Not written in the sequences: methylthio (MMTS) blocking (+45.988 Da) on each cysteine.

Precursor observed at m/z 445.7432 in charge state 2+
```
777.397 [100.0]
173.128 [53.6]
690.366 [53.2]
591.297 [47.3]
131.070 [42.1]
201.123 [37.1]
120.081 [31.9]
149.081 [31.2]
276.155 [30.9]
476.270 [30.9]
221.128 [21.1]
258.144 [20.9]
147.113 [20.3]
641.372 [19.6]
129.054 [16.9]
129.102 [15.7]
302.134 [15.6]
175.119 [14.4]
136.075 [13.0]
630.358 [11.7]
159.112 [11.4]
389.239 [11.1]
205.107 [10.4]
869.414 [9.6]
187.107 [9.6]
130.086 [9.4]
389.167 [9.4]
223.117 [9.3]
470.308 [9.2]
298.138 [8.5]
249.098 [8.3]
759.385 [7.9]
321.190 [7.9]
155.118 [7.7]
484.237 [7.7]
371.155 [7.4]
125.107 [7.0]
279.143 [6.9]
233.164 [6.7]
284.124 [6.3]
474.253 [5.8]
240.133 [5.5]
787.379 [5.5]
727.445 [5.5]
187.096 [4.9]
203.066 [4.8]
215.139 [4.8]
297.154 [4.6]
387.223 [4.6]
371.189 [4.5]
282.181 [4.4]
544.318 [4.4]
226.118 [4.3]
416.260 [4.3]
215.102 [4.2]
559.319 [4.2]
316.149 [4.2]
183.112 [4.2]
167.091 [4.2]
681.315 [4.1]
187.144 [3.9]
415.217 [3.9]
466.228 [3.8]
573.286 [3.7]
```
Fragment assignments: 147.113 y1 +K | 276.155 y2 +E | 389.239 y3 +L | 476.270 y4 +S | 591.297 y5 +D | 690.366 y6 +V | 777.397 y7 +S | 201.123 b2 +LS | 415.217 b4 +VD | 129.102 y1-H2O | 130.086 y1-NH3 | 258.144 y2-H2O | 573.286 y5-H2O | 759.385 y7-H2O | 183.112 b2-H2O | 282.181 b3-H2O | 484.237 b5-H2O | 173.128 a2 | 387.223 a4 | 159.112 int SV-CO | 187.107 int SV | 203.066 int DS | 215.102 int VD | 284.124 int SVD-H2O | 298.138 int DSL-H2O | 302.134 int SVD | 316.149 int DSL | 389.167 int SVDS
Candidate peptides:
  LSVDSLEK (0.99)
Formula: C38H67N9O15; Precursor error: -4.3 ppm; Share of listed intensity explained: 60%; Cleavages seen: 7 of 7; Order not shown by the fragments: none

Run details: Organism(s): Marchantia polymorpha. Proteins were digested with trypsin. These are HCD spectra acquired on Orbitrap Exploris 480.